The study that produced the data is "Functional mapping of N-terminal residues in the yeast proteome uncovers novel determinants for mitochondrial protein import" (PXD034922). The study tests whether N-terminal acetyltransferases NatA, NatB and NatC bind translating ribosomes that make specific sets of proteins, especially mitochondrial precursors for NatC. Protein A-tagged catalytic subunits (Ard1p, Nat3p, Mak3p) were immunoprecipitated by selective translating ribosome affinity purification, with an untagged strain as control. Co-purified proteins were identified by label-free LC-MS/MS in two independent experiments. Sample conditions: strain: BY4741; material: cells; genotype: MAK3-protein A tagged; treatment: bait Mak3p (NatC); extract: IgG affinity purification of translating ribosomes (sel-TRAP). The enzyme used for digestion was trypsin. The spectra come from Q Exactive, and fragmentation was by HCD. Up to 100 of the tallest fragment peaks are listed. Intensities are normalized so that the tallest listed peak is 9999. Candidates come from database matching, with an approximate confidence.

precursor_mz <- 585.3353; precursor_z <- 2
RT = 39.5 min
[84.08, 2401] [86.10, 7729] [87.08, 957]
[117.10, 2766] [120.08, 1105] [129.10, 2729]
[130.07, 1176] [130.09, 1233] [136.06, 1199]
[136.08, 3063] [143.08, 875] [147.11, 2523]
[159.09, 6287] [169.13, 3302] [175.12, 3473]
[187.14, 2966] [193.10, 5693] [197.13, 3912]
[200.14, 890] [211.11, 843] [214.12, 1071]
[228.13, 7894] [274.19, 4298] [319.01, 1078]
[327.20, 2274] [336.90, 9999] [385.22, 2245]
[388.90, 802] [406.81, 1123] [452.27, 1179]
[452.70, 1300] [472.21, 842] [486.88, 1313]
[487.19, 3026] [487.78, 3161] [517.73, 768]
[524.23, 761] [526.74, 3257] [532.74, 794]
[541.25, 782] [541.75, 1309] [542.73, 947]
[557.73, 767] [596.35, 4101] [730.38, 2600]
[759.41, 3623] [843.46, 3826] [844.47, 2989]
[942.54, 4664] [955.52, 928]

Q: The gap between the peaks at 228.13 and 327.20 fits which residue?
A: A difference of 99.07 is observed; it matches valine (V), residue mass 99.07.

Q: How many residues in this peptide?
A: Residue count: 10.

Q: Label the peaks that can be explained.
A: y1 +R = 175.12, y2 +V = 274.19, y6 = 730.38, y7 +I = 843.46, y8 +V = 942.54, b2 +VQ = 228.13, b3 +V = 327.20, b2-NH3 = 211.11, a2 = 200.14, imm(L/I) = 86.10

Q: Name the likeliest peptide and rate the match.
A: VQVINNLDVR
Match probability: 0.99
Close rivals: none

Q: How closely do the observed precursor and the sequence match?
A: Taking 585.3355 as the calculated m/z, the error equals -0.3 ppm.

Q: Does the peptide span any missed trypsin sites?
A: There are none.

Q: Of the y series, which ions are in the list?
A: y1, y2, y6, y7 and y8.

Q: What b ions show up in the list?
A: b2 and b3.